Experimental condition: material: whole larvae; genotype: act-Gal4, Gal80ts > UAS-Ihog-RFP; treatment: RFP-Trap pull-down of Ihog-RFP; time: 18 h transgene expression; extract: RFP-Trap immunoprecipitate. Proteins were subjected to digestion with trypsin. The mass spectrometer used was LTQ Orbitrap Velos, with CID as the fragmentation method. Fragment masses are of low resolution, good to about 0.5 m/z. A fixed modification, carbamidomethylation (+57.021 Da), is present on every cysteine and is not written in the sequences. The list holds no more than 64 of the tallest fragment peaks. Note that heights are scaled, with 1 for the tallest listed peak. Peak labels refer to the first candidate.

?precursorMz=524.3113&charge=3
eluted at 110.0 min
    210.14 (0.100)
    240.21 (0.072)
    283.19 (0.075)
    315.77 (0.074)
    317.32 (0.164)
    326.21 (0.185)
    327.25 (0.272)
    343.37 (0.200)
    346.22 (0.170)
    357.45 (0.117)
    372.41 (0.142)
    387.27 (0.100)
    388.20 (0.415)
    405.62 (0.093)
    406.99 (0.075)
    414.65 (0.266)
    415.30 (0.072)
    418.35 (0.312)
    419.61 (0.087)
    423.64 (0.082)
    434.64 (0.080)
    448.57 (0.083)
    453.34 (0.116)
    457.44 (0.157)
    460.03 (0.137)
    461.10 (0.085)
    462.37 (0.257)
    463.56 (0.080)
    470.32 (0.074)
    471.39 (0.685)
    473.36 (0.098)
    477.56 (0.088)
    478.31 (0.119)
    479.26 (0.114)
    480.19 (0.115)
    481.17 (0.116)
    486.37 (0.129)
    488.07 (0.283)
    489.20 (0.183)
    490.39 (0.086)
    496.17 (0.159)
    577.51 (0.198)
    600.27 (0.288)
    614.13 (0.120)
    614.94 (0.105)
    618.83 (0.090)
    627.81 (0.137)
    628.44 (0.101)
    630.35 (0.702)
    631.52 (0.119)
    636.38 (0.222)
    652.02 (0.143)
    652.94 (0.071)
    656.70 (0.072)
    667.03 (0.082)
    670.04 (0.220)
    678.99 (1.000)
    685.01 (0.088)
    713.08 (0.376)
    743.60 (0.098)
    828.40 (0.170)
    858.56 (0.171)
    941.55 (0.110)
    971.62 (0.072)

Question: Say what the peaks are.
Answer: y3 317.32; y4 418.35; y6 630.35; y6^2+ 315.77; y7 743.60; y8 858.56; y9 971.62; y9^2+ 486.37; b6^2+ 357.45; b7 828.40; b7^2+ 414.65; b8 941.55; b8^2+ 471.39; b10^2+ 577.51; b11^2+ 627.81; b12^2+ 656.70; b13^2+ 713.08; b5 or y11^2+ 600.27; y6 isotope 631.52

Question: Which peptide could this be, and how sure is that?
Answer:
1) SRQEVLDLLVTGLK, 99%

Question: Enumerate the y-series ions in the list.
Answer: y3, y4, y6, y7, y8 and y9.

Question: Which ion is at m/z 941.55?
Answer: That peak, m/z 941.55, is b8: the first 8 residues (SRQEVLDL), charge 1+.